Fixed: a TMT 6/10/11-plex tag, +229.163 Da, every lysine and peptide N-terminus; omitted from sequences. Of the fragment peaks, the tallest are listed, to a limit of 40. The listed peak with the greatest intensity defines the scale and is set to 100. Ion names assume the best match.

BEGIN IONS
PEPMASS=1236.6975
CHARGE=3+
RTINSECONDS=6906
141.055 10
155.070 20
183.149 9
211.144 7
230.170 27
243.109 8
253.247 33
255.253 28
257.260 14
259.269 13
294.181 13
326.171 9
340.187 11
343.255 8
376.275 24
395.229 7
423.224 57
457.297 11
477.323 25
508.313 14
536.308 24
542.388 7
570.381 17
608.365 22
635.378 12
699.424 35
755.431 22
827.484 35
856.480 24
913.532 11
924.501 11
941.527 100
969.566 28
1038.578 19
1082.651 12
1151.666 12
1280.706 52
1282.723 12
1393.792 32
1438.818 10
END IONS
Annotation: y1 +K at 376.275, y2 +T at 477.323, y3 +M at 608.365, y4 +F at 755.431, y5 +T at 856.480, y6 +L at 969.566, y7 +I at 1082.651, y9 +EA at 1282.723, y11 +GV at 1438.818, b1 +L at 343.255, b2 +N at 457.297, b3 +L at 570.381, b4 +E at 699.424, b5 +Q at 827.484, b6 +N at 941.527, b7 +P at 1038.578, b8 +L at 1151.666, b9 +E at 1280.706, b10 +L at 1393.792, b6-NH3 at 924.501, a3 at 542.388, a6 at 913.532, int PL-CO at 183.149, int PL at 211.144, int QN at 243.109, int PPV at 294.181, int PVE at 326.171, int PLE at 340.187, int PPVE at 423.224, int PPVEI at 536.308, int PPVEIV at 635.378, tag ion at 230.170
Call: LNLEQNPLELPPVEIVNQGVEAILTFMTK [0.99]
Modified residues: only the fixed ones | Calculated mass: 3707.0625 Da | Precursor error: +2.2 ppm | Explained intensity: 83% | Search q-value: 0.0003 | Taxon: Pisum sativum | Measured neutral mass: 3707.071 Da

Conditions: In terms of species, the sample is from Lathyrus oleraceus subsp. oleraceus. Recorded for this sample: material: seed protein isolate. The enzyme used for digestion was trypsin. For these measurements the instrument was Q Exactive.